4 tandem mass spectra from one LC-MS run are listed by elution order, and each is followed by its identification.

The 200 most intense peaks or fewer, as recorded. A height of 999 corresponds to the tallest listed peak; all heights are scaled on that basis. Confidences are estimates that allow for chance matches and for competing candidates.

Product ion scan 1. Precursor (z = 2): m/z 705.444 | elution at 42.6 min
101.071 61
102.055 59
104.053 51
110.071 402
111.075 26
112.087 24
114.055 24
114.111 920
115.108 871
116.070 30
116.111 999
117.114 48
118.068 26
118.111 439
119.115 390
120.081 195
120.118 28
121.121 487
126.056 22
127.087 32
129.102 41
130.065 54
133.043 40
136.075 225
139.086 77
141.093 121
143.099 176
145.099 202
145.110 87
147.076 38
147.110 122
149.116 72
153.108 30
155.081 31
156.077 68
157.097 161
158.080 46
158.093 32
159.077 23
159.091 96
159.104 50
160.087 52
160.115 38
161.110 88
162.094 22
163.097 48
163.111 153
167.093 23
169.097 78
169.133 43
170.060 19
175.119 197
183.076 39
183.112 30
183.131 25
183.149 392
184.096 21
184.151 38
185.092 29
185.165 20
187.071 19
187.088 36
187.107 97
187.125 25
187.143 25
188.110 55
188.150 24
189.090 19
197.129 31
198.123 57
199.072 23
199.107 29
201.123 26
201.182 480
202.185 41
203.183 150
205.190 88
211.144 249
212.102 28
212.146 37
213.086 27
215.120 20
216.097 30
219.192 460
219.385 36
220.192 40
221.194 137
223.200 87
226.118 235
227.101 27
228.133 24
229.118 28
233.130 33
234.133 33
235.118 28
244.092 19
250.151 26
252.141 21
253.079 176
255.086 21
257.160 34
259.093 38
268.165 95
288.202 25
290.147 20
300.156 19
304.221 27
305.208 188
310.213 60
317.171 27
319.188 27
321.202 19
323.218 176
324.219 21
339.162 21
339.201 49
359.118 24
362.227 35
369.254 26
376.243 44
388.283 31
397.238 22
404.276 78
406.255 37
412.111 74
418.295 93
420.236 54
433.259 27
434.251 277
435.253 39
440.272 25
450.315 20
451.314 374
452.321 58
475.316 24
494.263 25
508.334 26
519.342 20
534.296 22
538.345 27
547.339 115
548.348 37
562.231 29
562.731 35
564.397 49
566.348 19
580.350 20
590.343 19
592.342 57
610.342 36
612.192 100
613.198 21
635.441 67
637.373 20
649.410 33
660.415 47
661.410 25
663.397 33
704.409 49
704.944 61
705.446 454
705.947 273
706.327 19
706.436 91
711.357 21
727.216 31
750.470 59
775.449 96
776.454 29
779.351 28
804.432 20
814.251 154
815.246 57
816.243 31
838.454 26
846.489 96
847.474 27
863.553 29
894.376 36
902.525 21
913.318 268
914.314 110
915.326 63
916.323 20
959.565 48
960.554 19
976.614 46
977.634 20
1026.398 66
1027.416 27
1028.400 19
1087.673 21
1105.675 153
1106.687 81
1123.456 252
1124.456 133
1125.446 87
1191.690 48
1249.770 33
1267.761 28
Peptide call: [+304.2054]-EILDAIK[+304.2054], probability 85% / [+304.2054]-ELVEALK[+304.2054], probability 5%
Another sequence also explains some of the peaks.
Molecular formula: C50[13C]14H112N14[15N]2O18; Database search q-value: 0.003; Neutral mass: 1408.873 Da; Residues the ladder does not order: none
Matched peaks (best match):
m/z 102.055: Imm-E
m/z 114.111: reporter ion
m/z 115.108: reporter ion
m/z 116.111: reporter ion
m/z 117.114: reporter ion
m/z 118.111: reporter ion
m/z 119.115: reporter ion
m/z 120.118: reporter ion
m/z 121.121: reporter ion
m/z 406.255: a1
m/z 434.251: b1
m/z 435.253: b1 isotope
m/z 451.314: y1
m/z 452.321: y1 isotope
m/z 519.342: a2
m/z 547.339: b2
m/z 564.397: y2
m/z 635.441: y3
m/z 660.415: b3
m/z 705.446: p(2+)
m/z 705.947: p(2+) isotope
m/z 750.470: y4
m/z 775.449: b4
m/z 776.454: b4 isotope
m/z 846.489: b5
m/z 863.553: y5
m/z 959.565: b6
m/z 976.614: y6

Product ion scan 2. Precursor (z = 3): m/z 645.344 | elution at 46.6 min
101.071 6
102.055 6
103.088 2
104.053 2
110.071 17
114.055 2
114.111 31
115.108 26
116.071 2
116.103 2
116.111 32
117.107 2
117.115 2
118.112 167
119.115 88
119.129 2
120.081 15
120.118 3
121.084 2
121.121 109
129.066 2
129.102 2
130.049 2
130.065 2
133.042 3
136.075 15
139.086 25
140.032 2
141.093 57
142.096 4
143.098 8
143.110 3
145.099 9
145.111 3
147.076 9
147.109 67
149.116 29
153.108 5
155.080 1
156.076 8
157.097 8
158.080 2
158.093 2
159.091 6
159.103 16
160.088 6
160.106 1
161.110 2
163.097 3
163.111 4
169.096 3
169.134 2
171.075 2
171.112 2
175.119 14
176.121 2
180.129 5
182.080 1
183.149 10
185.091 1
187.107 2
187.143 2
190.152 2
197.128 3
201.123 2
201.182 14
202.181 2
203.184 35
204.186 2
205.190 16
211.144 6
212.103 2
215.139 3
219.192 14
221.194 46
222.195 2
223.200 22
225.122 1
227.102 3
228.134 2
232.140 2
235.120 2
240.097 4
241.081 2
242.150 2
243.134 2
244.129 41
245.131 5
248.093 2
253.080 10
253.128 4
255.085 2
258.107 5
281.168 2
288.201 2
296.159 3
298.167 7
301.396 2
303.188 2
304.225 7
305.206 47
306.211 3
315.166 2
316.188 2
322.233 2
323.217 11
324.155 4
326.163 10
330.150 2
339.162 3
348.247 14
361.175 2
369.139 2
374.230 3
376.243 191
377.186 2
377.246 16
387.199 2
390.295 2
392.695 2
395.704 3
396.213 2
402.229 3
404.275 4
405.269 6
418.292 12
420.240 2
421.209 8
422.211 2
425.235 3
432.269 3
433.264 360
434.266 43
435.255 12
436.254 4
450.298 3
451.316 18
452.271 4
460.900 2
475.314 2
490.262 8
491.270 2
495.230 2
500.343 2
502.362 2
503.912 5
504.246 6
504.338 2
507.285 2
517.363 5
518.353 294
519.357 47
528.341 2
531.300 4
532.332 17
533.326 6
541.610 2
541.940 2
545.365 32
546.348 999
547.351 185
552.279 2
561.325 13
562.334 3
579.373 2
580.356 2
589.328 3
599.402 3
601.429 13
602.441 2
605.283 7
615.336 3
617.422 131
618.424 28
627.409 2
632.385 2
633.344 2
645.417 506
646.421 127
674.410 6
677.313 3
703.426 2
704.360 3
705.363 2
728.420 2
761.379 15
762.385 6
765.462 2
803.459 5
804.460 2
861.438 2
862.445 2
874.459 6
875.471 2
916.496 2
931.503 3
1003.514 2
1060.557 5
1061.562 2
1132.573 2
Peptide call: [+304.2054]-QQLEQELGVDLSDR, probability 90%
Molecular formula: C74[13C]7H136N23[15N]O30; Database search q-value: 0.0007; Neutral mass: 1933.010 Da; Residues the ladder does not order: L11-D13
Matched peaks:
m/z 101.071: Imm-Q
m/z 102.055: Imm-E
m/z 114.111: reporter ion
m/z 115.108: reporter ion
m/z 116.103: reporter ion
m/z 116.111: reporter ion
m/z 117.107: reporter ion
m/z 117.115: reporter ion
m/z 118.112: reporter ion
m/z 119.115: reporter ion
m/z 120.118: reporter ion
m/z 121.121: reporter ion
m/z 158.093: y1-17
m/z 175.119: y1
m/z 176.121: y1 isotope
m/z 405.269: a1
m/z 433.264: b1
m/z 434.266: b1 isotope
m/z 490.262: y4
m/z 533.326: a2
m/z 561.325: b2
m/z 605.283: y5
m/z 674.410: b3
m/z 704.360: y6
m/z 705.363: y6 isotope
m/z 761.379: y7
m/z 762.385: y7 isotope
m/z 803.459: b4
m/z 804.460: b4 isotope
m/z 874.459: y8
m/z 931.503: b5
m/z 1003.514: y9
m/z 1060.557: b6
m/z 1061.562: b6 isotope

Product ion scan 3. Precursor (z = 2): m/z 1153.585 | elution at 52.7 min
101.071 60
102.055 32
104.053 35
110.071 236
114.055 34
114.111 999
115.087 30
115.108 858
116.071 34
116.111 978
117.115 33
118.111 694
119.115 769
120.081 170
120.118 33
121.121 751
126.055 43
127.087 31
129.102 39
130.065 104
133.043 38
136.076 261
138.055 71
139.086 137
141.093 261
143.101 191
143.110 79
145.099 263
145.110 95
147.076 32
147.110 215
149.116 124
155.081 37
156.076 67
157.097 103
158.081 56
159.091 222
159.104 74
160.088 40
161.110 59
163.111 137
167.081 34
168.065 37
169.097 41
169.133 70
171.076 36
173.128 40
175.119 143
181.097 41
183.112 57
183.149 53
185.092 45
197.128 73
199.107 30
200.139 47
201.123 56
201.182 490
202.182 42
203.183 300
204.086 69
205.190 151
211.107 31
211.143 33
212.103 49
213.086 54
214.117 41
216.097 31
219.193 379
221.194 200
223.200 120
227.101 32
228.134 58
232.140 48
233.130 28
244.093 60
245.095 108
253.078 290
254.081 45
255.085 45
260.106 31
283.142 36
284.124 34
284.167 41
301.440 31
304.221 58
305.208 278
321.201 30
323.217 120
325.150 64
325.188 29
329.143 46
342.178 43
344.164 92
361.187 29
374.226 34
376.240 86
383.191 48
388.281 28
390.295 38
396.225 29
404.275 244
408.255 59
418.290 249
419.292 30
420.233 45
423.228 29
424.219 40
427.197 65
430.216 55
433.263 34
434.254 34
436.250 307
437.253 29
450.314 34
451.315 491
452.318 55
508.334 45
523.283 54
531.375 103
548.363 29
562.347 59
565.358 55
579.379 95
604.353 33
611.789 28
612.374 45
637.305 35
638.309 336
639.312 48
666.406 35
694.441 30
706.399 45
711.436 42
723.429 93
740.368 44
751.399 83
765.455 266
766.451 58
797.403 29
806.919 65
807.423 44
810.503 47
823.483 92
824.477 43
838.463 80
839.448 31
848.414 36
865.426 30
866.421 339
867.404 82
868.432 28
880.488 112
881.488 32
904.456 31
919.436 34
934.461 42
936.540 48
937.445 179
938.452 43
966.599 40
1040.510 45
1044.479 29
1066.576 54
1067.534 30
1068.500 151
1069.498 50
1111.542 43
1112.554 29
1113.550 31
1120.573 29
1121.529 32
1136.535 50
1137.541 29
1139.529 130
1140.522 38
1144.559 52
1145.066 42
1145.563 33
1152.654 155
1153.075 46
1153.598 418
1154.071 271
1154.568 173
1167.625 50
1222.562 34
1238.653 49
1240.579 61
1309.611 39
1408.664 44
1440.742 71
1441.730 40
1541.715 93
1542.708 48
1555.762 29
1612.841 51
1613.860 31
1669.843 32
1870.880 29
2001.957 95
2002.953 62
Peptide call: [+304.2054]-MSDLDAMATSVDWQK[+304.2054], probability 99%
Molecular formula: C85[13C]14H160N24[15N]2O32S2; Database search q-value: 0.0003; Neutral mass: 2305.155 Da; Residues the ladder does not order: S10-V11
Matched peaks:
m/z 101.071: Imm-Q
m/z 104.053: Imm-M
m/z 114.111: reporter ion
m/z 115.108: reporter ion
m/z 116.111: reporter ion
m/z 117.115: reporter ion
m/z 118.111: reporter ion
m/z 119.115: reporter ion
m/z 120.118: reporter ion
m/z 121.121: reporter ion
m/z 159.091: Imm-W
m/z 408.255: a1
m/z 436.250: b1
m/z 437.253: b1 isotope
m/z 451.315: y1
m/z 452.318: y1 isotope
m/z 523.283: b2
m/z 562.347: y2-17
m/z 579.379: y2
m/z 638.309: b3
m/z 639.312: b3 isotope
m/z 751.399: b4
m/z 765.455: y3
m/z 848.414: b5-18
m/z 866.421: b5
m/z 880.488: y4
m/z 881.488: y4 isotope
m/z 919.436: b6-18
m/z 937.445: b6
m/z 938.452: b6 isotope
m/z 1066.576: y6
m/z 1068.500: b7
m/z 1069.498: b7 isotope
m/z 1111.542: a8
m/z 1112.554: a8 isotope
m/z 1113.550: a8 2nd isotope
m/z 1121.529: b8-18
m/z 1139.529: b8
m/z 1144.559: p-18(2+)
m/z 1145.066: p-18(2+) isotope
m/z 1145.563: p-18(2+) 2nd isotope
m/z 1167.625: y7
m/z 1222.562: b9-18
m/z 1238.653: y8
m/z 1240.579: b9
m/z 1309.611: b10-18
m/z 1408.664: b11-18
m/z 1440.742: y10
m/z 1541.715: b12
m/z 1542.708: b12 isotope
m/z 1555.762: y11
m/z 1870.880: y14

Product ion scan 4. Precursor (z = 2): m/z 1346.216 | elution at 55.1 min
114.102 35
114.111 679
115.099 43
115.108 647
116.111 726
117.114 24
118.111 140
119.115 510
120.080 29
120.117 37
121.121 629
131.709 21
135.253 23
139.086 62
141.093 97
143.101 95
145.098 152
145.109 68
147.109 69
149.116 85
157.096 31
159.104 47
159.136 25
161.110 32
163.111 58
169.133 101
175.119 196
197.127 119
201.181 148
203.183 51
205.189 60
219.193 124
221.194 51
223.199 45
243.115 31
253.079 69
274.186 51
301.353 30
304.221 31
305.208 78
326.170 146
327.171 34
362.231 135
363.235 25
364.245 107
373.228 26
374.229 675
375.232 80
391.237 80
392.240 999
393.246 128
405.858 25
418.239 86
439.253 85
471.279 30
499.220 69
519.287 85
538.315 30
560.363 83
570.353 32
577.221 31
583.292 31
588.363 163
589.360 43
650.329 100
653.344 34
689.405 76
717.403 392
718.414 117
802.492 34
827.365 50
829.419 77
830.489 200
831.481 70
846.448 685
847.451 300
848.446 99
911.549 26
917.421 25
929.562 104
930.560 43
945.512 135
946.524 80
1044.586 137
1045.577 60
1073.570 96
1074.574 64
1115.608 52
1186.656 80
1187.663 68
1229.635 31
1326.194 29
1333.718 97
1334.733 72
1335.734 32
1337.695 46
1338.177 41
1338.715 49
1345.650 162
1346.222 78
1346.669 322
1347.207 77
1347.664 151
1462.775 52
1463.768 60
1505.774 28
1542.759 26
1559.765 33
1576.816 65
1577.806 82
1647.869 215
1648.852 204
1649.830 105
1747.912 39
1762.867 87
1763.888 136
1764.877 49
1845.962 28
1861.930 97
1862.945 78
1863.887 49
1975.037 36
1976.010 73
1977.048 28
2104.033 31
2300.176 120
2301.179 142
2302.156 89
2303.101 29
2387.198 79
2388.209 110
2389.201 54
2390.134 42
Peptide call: [+304.2054]-SPVEIVDANEFLQVPVMTGSVR, probability 99%
Molecular formula: C112[13C]7H195N30[15N]O37S; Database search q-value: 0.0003; Neutral mass: 2690.417 Da; Residues the ladder does not order: P2-V3, P15-V16, G19-S20
Matched peaks:
m/z 114.102: reporter ion
m/z 114.111: reporter ion
m/z 115.108: reporter ion
m/z 116.111: reporter ion
m/z 117.114: reporter ion
m/z 118.111: reporter ion
m/z 119.115: reporter ion
m/z 120.117: reporter ion
m/z 121.121: reporter ion
m/z 169.133: internal-PV-28
m/z 175.119: y1
m/z 197.127: internal-PV
m/z 274.186: y2
m/z 326.170: internal-PVE
m/z 327.171: internal-PVE isotope
m/z 364.245: a1
m/z 392.240: b1
m/z 393.246: b1 isotope
m/z 418.239: y4
m/z 439.253: internal-PVEI
m/z 471.279: b2-18
m/z 519.287: y5
m/z 560.363: a3
m/z 570.353: b3-18
m/z 588.363: b3
m/z 650.329: y6
m/z 653.344: internal-PVEIVD
m/z 717.403: b4
m/z 802.492: a5
m/z 829.419: y8-17
m/z 830.489: b5
m/z 846.448: y8
m/z 847.451: y8 isotope
m/z 911.549: b6-18
m/z 929.562: b6
m/z 930.560: b6 isotope
m/z 945.512: y9
m/z 1044.586: b7
m/z 1073.570: y10
m/z 1074.574: y10 isotope
m/z 1115.608: b8
m/z 1186.656: y11
m/z 1187.663: y11 isotope
m/z 1333.718: y12
m/z 1334.733: y12 isotope
m/z 1335.734: y12 2nd isotope
m/z 1337.695: p-17(2+)
m/z 1346.222: p(2+)
m/z 1462.775: y13
m/z 1463.768: y13 isotope
m/z 1505.774: b11
m/z 1559.765: y14-17
m/z 1576.816: y14
m/z 1577.806: y14 isotope
m/z 1647.869: y15
m/z 1762.867: y16
m/z 1845.962: b14
m/z 1861.930: y17
m/z 1862.945: y17 isotope
m/z 1975.037: y18
m/z 2104.033: y19
m/z 2300.176: y21
m/z 2301.179: y21 isotope

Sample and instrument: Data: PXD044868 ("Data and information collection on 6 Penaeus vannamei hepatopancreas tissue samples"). The sample comes from Penaeus vannamei. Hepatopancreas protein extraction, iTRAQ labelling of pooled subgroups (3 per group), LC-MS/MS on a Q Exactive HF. Sample conditions: material: hepatopancreas; treatment: white spot syndrome virus infection; time: 12 h post infection. Proteolytic enzyme: trypsin. The data come from Q Exactive HF.